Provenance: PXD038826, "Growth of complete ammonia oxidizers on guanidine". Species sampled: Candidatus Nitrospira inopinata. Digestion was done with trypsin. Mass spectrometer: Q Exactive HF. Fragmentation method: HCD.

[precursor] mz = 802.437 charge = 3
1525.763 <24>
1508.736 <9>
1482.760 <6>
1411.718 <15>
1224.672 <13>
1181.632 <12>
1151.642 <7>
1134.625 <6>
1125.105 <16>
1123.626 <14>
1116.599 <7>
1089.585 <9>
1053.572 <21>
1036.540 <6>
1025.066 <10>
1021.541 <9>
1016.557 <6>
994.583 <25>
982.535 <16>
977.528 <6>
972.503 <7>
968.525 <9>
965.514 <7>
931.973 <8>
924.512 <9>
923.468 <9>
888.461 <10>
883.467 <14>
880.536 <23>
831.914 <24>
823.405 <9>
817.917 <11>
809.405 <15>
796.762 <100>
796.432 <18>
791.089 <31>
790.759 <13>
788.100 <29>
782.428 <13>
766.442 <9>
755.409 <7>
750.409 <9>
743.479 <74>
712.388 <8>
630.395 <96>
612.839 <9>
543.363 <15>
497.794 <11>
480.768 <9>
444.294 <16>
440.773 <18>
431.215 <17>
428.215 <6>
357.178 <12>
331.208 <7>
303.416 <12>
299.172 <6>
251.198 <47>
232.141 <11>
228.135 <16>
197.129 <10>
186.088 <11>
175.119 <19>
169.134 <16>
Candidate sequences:
* [Carbamyl]-IAELERQVAQTENHLSVLVGR 0.90
PTMs: carbamylation on the N-terminus; Calculated monoisotopic mass: 2404.2823 Da; Share of listed intensity explained: 73%; Bond coverage: 19 of 20; Source protein: Outer membrane protein OprM (oprM, A0A0S4KS28); Measured neutral mass: 2404.289 Da; Stretches of unproven order: E5-R6
Peak annotations:
1525.763 <24> = b13
1508.736 <9> = b13-17
1482.760 <6> = ?
1411.718 <15> = b12
1224.672 <13> = y11
1181.632 <12> = b10
1151.642 <7> = ?
1134.625 <6> = ?
1125.105 <16> = y20(2+)
1123.626 <14> = y10
1116.599 <7> = y20-17(2+)
1089.585 <9> = y19(2+)
1053.572 <21> = b9
1036.540 <6> = b9-17
1025.066 <10> = y18(2+)
1021.541 <9> = ?
1016.557 <6> = y18-17(2+)
994.583 <25> = y9
982.535 <16> = b8
977.528 <6> = ?
972.503 <7> = b17-18(2+)
968.525 <9> = y17(2+)
965.514 <7> = b8-17
931.973 <8> = b16(2+)
924.512 <9> = ?
923.468 <9> = b16-17(2+)
888.461 <10> = b15(2+)
883.467 <14> = b7
880.536 <23> = y8
831.914 <24> = b14(2+)
823.405 <9> = b14-17(2+)
817.917 <11> = ?
809.405 <15> = ?
796.762 <100> = precursor-17(3+)
796.432 <18> = precursor-18(3+)
791.089 <31> = ?
790.759 <13> = ?
788.100 <29> = ?
782.428 <13> = ?
766.442 <9> = ?
755.409 <7> = b6
750.409 <9> = y20(3+)
743.479 <74> = y7
712.388 <8> = y13(2+)
630.395 <96> = y6
612.839 <9> = y11(2+)
543.363 <15> = y5
497.794 <11> = y9(2+)
480.768 <9> = ?
444.294 <16> = y4
440.773 <18> = y8(2+)
431.215 <17> = ?
428.215 <6> = ?
357.178 <12> = b3
331.208 <7> = y3
303.416 <12> = ?
299.172 <6> = internal QVA
251.198 <47> = ?
232.141 <11> = y2
228.135 <16> = b2
197.129 <10> = ?
186.088 <11> = ?
175.119 <19> = y1
169.134 <16> = ?